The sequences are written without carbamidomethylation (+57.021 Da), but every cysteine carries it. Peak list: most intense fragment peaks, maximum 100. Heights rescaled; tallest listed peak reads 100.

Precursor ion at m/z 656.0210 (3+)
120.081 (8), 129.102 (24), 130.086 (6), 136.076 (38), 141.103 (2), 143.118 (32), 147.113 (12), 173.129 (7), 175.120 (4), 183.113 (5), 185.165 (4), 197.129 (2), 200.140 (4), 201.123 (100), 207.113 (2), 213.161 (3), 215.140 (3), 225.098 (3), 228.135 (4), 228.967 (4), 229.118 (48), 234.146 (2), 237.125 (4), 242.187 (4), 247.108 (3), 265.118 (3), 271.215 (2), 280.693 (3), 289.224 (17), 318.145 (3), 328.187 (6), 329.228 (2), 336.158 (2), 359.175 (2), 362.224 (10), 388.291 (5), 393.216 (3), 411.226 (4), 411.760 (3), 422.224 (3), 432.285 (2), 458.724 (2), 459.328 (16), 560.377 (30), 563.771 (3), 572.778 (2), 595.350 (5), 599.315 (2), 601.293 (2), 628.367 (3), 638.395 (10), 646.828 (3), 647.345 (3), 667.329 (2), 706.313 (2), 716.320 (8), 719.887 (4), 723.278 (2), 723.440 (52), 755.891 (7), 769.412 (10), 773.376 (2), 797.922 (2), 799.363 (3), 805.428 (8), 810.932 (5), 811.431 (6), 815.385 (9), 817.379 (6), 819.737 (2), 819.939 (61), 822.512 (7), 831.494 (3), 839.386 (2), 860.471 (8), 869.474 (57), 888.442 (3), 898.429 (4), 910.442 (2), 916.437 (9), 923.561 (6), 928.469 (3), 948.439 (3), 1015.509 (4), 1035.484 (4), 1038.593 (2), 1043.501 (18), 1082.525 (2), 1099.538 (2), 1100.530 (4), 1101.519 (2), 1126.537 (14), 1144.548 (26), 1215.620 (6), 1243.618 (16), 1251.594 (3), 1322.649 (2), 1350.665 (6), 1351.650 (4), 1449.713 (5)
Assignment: DLVTVREDDTVYTAVK(me)K
Reliability: 90%
Not ruled out: none
Mods: methylation on K16 | Molecular formula: C86H144N22O30 | Calculated mass: 1965.0419 Da | Precursor error: -0.4 ppm | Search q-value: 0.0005 | Measured neutral mass: 1965.041 Da | Order not shown by the fragments: D1-L2, R6-D8
Fragment annotation:
y1	147.11
y2	289.22
y3	388.29
y4	459.33
y5	560.38
y5(2+)	280.69
y6	723.44
y6(2+)	362.22
y7	822.51
y7(2+)	411.76
y8	923.56
y9	1038.59
y12(2+)	719.89
y13(2+)	769.41
y14(2+)	819.94
y15(2+)	869.47
b2	229.12
b3	328.19
b8	928.47
b9	1043.50
b10	1144.55
b10(2+)	572.78
b11	1243.62
y1-H2O	129.10
y1-NH3	130.09
y2-H2O	271.22
y14-H2O(2+)	810.93
y14-NH3(2+)	811.43
y15-H2O(2+)	860.47
b4-H2O	411.23
b10-H2O	1126.54
b10-H2O(2+)	563.77
a2	201.12
a9	1015.51
a11	1215.62
int LV-CO	185.17
int LV	213.16
int YT-CO	237.13
int VK(me)	242.19
int YT-H2O	247.11
int YT	265.12
int YTA-H2O	318.15
int YTA	336.16
imm(Y)	136.08

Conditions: Recorded for this sample: organism: Metallosphaera javensis; material: whole cells; treatment: none (host monoculture). Peptides were produced with trypsin as the protease. Run on Orbitrap Exploris 480, fragmented with HCD.